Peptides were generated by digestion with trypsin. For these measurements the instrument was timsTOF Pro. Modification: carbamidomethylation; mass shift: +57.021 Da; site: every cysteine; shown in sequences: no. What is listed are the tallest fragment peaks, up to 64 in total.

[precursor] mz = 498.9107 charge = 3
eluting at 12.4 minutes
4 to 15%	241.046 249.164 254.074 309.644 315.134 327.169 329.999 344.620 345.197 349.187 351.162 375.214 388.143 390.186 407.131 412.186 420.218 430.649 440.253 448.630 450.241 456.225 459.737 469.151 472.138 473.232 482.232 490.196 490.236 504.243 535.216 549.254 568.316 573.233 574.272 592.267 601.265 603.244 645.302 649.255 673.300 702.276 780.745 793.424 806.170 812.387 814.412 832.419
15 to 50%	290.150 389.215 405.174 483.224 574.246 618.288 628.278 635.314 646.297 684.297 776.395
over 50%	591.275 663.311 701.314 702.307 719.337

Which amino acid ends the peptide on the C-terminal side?
Residue: arginine (R).

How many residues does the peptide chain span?
13 amino acid residues.

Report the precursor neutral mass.
That works out to 1493.710 Da: (m/z − 1.00728) × 3.

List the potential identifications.
1. KGDAQYLQSVDDR (very high)

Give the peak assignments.
y(2) 290.150 | y(3) 405.174 | y(4) 504.243 | y(5) 591.275 | y(6) 719.337 | y(7) 832.419 | b(6) 663.311 | b(7) 776.395 | y(3)-NH3 388.143 | y(5)-NH3 574.246 | y(6)-NH3 702.307 | y(6)-H2O^2 351.162 | y(7)-H2O 814.412 | y(11)-H2O^2 646.297 | b(5)-NH3 483.224 | b(6)-H2O 645.302 | a(6) 635.314